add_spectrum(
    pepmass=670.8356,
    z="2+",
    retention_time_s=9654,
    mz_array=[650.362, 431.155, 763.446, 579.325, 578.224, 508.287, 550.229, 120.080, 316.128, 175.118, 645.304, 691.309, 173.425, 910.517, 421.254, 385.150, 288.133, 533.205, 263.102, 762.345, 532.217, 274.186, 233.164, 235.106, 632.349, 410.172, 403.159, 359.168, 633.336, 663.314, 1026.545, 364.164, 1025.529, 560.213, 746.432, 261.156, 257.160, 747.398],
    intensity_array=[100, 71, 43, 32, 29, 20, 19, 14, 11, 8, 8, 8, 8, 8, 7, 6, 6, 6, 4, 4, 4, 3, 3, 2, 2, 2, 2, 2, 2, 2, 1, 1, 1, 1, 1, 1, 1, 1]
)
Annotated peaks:
  175.118 y1 +R
  274.186 y2 +V
  421.254 y3 +F
  508.287 y4 +S
  579.325 y5 +A
  650.362 y6 +A
  763.446 y7 +I
  910.517 y8 +F
  316.128 b3 +[Gln->pyro-Glu]-QGF
  431.155 b4 +D
  578.224 b5 +F
  691.309 b6 +I
  762.345 b7 +A
  257.160 y2-NH3
  632.349 y6-H2O
  633.336 y6-NH3
  560.213 b5-H2O
  288.133 a3
  403.159 a4
  550.229 a5
  663.314 a6
  235.106 SF internal
  263.102 FD internal
  410.172 FDF internal
  120.080 F immonium
Proposed sequence: [Gln->pyro-Glu]-QGFDFIAASFVR
Estimated probability: 0.99
Elemental formula: C64H89N15O17
Neutral mass: 1339.657 Da
Order not shown by the fragments: Q1-F3

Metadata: Recorded for this sample: material: cell lysate; treatment: vehicle (DMSO); time: 4 h. The enzyme used for digestion was trypsin. Mass spectrometer used: Orbitrap Fusion.